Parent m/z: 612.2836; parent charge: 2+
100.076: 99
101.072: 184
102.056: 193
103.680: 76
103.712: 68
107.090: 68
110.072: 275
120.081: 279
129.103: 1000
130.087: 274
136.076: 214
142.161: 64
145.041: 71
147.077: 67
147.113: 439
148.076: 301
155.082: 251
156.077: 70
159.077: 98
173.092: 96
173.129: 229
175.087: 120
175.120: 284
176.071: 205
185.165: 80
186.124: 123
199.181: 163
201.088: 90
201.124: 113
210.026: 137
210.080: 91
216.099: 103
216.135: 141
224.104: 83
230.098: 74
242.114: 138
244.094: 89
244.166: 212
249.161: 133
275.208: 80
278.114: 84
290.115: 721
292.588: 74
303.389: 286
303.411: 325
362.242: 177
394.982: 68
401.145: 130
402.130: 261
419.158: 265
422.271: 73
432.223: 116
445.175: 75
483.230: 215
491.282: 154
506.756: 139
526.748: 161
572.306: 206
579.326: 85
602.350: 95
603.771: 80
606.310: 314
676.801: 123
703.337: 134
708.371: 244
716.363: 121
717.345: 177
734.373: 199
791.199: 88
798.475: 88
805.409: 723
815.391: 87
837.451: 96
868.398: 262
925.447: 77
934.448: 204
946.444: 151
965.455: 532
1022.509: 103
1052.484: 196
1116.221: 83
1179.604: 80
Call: [Formyl]-FNEAQDESKK
Confidence: high, 90%
Formula: C51H78N14O21
Precursor mass error: +4.9 ppm
Explained intensity: 44%
Organism: Drosophila melanogaster
Neutral mass: 1222.553 Da
Order not fixed by the main ion series: none
Fragment matches: 101.07 = immonium Q | 102.06 = immonium E | 120.08 = immonium F | 129.10 = y1-H2O | 130.09 = y1-NH3 | 147.11 = y1 | 148.08 = a1 | 176.07 = b1 | 275.21 = y2 | 290.12 = b2 | 362.24 = y3 | 401.15 = b3-H2O | 402.13 = b3-NH3 | 419.16 = b3 | 491.28 = y4 | 603.77 = prec-NH3^2 | 606.31 = y5 | 716.36 = y6-H2O | 717.35 = y6-NH3 | 734.37 = y6 | 805.41 = y7 | 934.45 = y8

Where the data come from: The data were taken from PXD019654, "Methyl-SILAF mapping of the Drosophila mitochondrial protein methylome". The sample was obtained from Drosophila melanogaster. Proteolysis was carried out with trypsin. Frag. method: HCD.